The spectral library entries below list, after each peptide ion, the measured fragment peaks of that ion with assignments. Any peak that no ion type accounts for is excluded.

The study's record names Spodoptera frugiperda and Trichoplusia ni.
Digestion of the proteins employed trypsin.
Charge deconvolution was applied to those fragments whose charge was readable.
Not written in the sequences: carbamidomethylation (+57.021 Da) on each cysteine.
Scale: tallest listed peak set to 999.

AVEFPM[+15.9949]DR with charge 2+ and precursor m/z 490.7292
120.08  141 = Imm-F / 143.12  928 = a2 / 171.11  523 = b2 / 175.12  136 = y1 / 229.12  42 = int VE / 249.12  157 = int EF-CO
277.12  51 = int EF / 290.15  23 = y2 / 300.15  187 = b3 / 437.18  23 = y3 / 470.24  358 = y4-CH4SO / 517.21  22 = y4-NH3
534.23  999 = y4 / 617.30  346 = y5-CH4SO / 681.30  526 = y5 / 746.35  819 = y6-CH4SO / 792.34  77 = y6-H2O / 810.35  751 = y6
Estimated probability: 99%